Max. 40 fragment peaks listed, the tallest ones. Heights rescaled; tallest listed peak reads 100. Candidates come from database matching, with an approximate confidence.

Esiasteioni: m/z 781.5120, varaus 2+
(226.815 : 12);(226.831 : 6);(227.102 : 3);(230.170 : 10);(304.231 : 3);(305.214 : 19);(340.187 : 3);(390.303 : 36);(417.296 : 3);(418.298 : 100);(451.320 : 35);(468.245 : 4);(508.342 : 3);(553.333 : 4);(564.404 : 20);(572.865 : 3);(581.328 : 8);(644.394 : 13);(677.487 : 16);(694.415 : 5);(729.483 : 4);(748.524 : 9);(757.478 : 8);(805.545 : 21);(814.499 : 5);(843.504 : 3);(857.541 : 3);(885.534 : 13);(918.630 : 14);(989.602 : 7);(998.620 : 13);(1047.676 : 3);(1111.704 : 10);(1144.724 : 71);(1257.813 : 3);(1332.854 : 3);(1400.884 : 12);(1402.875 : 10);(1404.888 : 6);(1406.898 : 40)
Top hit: [TMTpro]-LPELGALLK[TMTpro] [99%]
Modified residues: a TMTpro tag on the N-terminus and a TMTpro tag on K9
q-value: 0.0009
Measured neutral mass: 1561.009 Da
Annotated peaks:
mz,ion
227.102,int(PE)
305.214,cleaved tag
340.187,int(PEL)
390.303,a1
418.298,b1
451.320,y1
468.245,int(PELGA)
564.404,y2
572.865,y8^2+
581.328,int(PELGAL)
644.394,b3
677.487,y3
729.483,a4
748.524,y4
757.478,b4
805.545,y5
814.499,b5
857.541,a6
885.534,b6
918.630,y6
998.620,b7
1047.676,y7
1111.704,b8
1144.724,y8

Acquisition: The peptides come from proteins digested with trypsin. The experiment used Orbitrap Fusion Lumos as its mass spectrometer.